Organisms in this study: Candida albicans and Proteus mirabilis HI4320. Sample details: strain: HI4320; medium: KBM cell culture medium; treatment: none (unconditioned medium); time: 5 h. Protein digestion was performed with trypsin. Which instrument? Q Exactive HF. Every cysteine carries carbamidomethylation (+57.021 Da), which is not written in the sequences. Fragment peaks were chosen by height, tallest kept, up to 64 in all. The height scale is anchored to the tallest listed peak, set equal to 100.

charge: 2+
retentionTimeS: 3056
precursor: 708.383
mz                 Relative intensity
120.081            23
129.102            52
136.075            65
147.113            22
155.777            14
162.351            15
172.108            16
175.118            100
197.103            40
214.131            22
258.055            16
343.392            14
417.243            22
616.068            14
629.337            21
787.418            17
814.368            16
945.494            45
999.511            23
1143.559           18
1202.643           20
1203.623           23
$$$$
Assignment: GRGSLSAIQELER
Confidence: high, 90%
Lower-ranked matches: -
Modifications: none
Molecular formula: C58H102N20O21
Intensity explained: 50%
Cleavages seen: 5 of 12
Protein match: Orotate phosphoribosyltransferase (pyrE, B4F0W4)
Residues: 160-172
Taxon: Proteus mirabilis
Measured neutral mass: 1414.751 Da
Fragment matches: 175.12 is y1; 417.24 is y3; 787.42 is y6; 945.49 is y8; 1202.64 is y11; 214.13 is b2; 629.34 is b7; 999.51 is b10; 197.10 is b2-NH3